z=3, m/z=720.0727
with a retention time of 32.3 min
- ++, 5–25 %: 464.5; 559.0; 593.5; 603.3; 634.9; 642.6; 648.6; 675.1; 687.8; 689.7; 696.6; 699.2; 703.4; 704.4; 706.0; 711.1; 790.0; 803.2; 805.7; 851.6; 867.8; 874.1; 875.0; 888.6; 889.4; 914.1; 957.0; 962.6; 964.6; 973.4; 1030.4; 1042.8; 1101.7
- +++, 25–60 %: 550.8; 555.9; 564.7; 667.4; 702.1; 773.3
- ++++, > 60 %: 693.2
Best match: KIAAQAVVM(ox)SIGVTPETSLAR
Confidence in the match: 90%
Chemical formula: C93H164N26O30S
Calculated monoisotopic mass: 2157.1827 Da
Precursor mass error: +6.3 ppm
Intensity explained: 36%
Bonds covered: 6 of 20
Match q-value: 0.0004
Precursor neutral mass: 2157.196 Da
Stretches of unproven order: K1-V8, M9-I11, P15-L19, A20-R21
Annotation: b11-H2O++ at 555.9; b11++ at 564.7; b12++ at 593.5; b13++ at 642.6; y13++ at 689.7; b14++ at 693.2; y7 at 773.3; b19++ at 957.0; y9 at 973.4; y10 at 1030.4

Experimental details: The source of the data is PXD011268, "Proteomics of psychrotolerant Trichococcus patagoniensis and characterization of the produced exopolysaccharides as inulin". Sample from Trichococcus patagoniensis. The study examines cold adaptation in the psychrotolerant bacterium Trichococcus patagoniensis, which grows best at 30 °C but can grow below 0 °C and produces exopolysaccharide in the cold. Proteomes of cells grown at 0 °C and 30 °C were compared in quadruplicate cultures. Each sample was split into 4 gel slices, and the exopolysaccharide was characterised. Recorded for this sample: strain: DSM 18806T; material: cells; treatment: growth at 0 °C; extract: French press lysate, in-gel tryptic digest; fraction: gel slice b. The proteins had been digested by trypsin. Instrument = LTQ Orbitrap; fragmentation = CID. The fragment scans are low resolution (about ±0.5 m/z).